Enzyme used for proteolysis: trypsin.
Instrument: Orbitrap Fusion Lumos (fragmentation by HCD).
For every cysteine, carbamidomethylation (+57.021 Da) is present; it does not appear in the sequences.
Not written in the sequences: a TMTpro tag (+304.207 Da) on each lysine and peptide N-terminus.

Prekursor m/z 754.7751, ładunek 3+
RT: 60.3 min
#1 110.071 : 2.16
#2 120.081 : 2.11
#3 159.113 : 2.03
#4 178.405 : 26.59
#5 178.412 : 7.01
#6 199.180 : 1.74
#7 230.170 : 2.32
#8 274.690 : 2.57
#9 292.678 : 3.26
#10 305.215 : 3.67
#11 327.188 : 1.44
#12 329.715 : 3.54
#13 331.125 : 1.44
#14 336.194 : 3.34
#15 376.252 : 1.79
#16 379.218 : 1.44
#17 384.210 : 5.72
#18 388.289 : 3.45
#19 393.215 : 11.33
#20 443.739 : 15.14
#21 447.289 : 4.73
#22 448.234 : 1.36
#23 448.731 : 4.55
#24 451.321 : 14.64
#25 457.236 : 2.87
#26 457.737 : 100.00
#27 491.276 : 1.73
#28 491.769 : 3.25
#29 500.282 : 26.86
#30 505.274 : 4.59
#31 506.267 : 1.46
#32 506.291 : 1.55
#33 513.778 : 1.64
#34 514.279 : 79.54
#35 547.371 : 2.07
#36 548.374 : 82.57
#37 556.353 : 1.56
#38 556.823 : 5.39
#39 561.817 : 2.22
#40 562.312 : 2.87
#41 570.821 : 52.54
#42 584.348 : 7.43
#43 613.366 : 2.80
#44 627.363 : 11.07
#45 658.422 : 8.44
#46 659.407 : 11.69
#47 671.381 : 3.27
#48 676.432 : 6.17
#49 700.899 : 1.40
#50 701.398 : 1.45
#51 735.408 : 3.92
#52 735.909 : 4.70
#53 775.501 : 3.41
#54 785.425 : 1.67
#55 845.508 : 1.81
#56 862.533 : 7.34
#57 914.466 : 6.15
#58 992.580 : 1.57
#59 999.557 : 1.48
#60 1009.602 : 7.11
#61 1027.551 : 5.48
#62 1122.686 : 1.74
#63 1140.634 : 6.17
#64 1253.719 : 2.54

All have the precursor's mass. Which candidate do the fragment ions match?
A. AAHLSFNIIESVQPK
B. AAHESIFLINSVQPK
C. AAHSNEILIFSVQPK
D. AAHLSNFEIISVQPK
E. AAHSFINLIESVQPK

AAHSNEILIFSVQPK, listed as C. Match counts for b and y ions: 11 for A, 11 for B, 25 for C, 11 for D and 13 for E.

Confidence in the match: 0.99
Labelled peaks: 451.321: y1, 548.374: y2, 274.690: y2 2+, 676.432: y3, 775.501: y4, 862.533: y5, 1009.602: y6, 1122.686: y7, 376.252: b1, 447.289: b2, 584.348: b3, 292.678: b3 2+, 671.381: b4, 336.194: b4 2+, 785.425: b5, 393.215: b5 2+, 914.466: b6, 457.737: b6 2+, 1027.551: b7, 514.279: b7 2+, 1140.634: b8, 570.821: b8 2+, 1253.719: b9, 627.363: b9 2+, 700.899: b10 2+, 658.422: y3-H2O, 659.407: y3-NH3, 845.508: y5-NH3, 992.580: y6-NH3, 327.188: b4-H2O 2+, 384.210: b5-H2O 2+, 448.731: b6-H2O 2+, 505.274: b7-H2O 2+, 561.817: b8-H2O 2+, 562.312: b8-NH3 2+, 735.408: b11-H2O 2+, 556.353: a3, 999.557: a7, 331.125: int(SNE), 110.071: immonium H, 120.081: immonium F, 305.215: cleaved tag, 701.398: b10 2+ M+1, 735.909: b11-H2O 2+ M+1